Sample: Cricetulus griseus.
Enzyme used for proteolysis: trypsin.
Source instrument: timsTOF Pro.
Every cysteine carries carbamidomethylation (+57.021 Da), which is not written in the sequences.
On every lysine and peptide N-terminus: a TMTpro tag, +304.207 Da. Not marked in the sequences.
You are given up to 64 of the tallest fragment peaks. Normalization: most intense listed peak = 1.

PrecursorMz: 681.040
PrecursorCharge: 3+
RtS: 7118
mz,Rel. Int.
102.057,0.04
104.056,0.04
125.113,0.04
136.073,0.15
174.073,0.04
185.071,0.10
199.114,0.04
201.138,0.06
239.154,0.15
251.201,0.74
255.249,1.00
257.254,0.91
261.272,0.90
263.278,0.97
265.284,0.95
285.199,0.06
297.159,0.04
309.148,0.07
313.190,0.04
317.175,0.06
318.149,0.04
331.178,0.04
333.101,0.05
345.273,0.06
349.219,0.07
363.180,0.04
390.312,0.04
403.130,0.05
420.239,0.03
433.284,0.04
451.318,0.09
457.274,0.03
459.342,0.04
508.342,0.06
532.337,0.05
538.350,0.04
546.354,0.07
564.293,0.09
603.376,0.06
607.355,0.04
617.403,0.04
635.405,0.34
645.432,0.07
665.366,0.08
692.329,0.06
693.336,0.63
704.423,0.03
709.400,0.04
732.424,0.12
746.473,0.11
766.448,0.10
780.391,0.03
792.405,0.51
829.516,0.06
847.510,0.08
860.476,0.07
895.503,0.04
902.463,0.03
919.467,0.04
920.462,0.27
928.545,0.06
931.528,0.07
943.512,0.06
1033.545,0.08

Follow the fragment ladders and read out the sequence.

The precursor at m/z 681.040, charge 3+, has a neutral mass of 2040.098 Da.

y ions in order from the C-terminus, measured from water plus a proton (19.018):
y1 451.318: +432.300 = K(+304.21)
y2 538.350: +87.032 = S
y3 635.405: +97.055 = P
y4 766.448: +131.043 = M
From the end of the y ladder to the whole peptide (MH+): 1274.66 = an unassigned stretch

The b series is read from the N-terminus and starts from a proton (1.007):
b 564.293: +563.286 = an unassigned stretch
b 693.336: +129.043 = E
b 792.405: +99.069 = V
b 920.462: +128.057 = Q
b 1033.545: +113.083 = L/I

From b 1033.545, y 766.448 and the neutral mass: 242.12 = perhaps E + L/I, or N + Q (order unknown)

The steps fix (563.286 Da)EVQL(242.12 Da)MPSK, where a mass stands for residues that they leave open. L is written for L/I.

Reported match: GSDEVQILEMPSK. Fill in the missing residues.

563.286: [TMTpro]-GSD, 563.288 by calculation
242.12: LE, 242.127 by calculation
Whole peptide: calculated 2040.106 Da, measured 2040.098.

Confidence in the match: 0.99
Explained peaks:
451.318 → y1
538.350 → y2
564.293 → b3
635.405 → y3
693.336 → b4
766.448 → y4
792.405 → b5
920.462 → b6
1033.545 → b7